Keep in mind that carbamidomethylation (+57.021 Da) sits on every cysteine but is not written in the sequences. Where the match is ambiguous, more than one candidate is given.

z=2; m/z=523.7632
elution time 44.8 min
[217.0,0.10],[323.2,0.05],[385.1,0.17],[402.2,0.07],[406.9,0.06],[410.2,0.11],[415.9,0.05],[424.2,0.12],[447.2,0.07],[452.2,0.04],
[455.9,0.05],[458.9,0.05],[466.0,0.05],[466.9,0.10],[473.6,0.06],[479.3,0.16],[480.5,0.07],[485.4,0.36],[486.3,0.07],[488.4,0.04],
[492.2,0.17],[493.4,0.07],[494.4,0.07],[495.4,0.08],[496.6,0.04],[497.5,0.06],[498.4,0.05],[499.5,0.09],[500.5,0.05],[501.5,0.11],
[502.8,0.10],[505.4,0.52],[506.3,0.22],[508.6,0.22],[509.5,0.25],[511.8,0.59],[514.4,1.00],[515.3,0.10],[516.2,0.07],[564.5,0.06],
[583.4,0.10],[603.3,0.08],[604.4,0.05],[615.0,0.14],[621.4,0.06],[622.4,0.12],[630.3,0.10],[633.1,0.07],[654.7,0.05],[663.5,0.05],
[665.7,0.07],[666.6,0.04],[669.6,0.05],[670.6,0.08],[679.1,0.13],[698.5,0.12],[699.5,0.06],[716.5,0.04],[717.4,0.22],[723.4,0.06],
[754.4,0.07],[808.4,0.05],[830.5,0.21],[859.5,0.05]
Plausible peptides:
1) SEINSMVTR(+10.01) (prob. 0.99)
Molecular formula: C35[13C]6H73N9[15N]4O16S
Theoretical neutral mass: 1045.5102 Da
Precursor error: +1.6 ppm
Backbone bonds with an ion: 4 of 8
From protein: Cyclic-di-AMP phosphodiesterase (NWMN_0013, A0A0H3K601)
Protein positions: 196-204
Residues the ladder does not order: S1-E2, S5-M6, V7-R9
Ions assigned: y3 at 385.1; y5 at 603.3; y6 at 717.4; y7 at 830.5; b2 at 217.0; p-H2O^2 at 514.4

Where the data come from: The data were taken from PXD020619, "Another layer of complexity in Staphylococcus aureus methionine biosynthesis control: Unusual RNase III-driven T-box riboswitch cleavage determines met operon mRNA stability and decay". The biological material was derived from Staphylococcus aureus subsp. aureus str. Newman. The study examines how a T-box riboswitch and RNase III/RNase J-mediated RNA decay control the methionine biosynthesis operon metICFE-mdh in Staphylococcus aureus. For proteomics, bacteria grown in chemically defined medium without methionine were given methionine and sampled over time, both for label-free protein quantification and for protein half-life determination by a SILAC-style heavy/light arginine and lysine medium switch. Digest: trypsin. Fragmented by CID. Fragment masses are of low resolution, good to about 0.5 m/z.